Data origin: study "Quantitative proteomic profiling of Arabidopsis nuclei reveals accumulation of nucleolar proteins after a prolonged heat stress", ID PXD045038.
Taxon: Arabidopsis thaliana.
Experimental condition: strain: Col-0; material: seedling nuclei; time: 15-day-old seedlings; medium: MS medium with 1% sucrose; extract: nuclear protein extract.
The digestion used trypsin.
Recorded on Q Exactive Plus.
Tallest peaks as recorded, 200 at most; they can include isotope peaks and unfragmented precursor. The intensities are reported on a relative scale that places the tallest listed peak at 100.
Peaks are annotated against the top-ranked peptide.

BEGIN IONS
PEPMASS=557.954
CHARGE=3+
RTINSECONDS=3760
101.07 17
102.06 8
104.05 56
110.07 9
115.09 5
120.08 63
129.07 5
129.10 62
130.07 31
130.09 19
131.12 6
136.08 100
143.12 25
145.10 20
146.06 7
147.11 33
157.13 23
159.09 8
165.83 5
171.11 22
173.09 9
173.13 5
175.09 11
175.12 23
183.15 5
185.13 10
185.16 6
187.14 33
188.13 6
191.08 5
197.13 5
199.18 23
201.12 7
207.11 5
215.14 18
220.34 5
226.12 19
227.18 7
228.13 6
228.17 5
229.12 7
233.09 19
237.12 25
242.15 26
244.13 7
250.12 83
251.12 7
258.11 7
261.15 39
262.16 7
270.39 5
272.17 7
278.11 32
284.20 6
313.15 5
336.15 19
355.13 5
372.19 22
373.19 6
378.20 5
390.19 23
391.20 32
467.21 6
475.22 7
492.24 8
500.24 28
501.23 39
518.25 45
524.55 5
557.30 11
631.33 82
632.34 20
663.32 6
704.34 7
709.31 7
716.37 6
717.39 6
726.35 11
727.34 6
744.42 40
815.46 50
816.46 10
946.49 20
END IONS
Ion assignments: [(147.11, "y1"), (261.15, "y2"), (390.19, "y3"), (518.25, "y4"), (631.33, "y5"), (744.42, "y6"), (815.46, "y7"), (946.49, "y8"), (278.11, "b2"), (391.20, "b3"), (492.24, "b4"), (726.35, "b6"), (129.10, "y1-H2O"), (130.09, "y1-NH3"), (244.13, "y2-NH3"), (372.19, "y3-H2O"), (500.24, "y4-H2O"), (501.23, "y4-NH3"), (373.19, "b3-H2O"), (475.22, "b4-NH3"), (709.31, "b6-NH3"), (250.12, "a2"), (157.13, "internal AL-CO"), (185.13, "internal AL"), (187.14, "internal IT-CO"), (215.14, "internal IT"), (242.15, "internal LQ"), (258.11, "internal QE"), (336.15, "internal TYA"), (378.20, "internal YIT"), (101.07, "immonium Q"), (102.06, "immonium E"), (104.05, "immonium M"), (136.08, "immonium Y"), (251.12, "a2 iso1"), (262.16, "y2 iso1")]
Proposed peptides:
1) NYITYAMALLQENK: 99%
Formula: C75H118N18O23S; Calculated monoisotopic mass: 1670.8338 Da; Bonds covered: 11 of 13; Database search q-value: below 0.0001; Measured neutral mass: 1670.840 Da; Residues the ladder does not order: N1-Y2, Y5-A6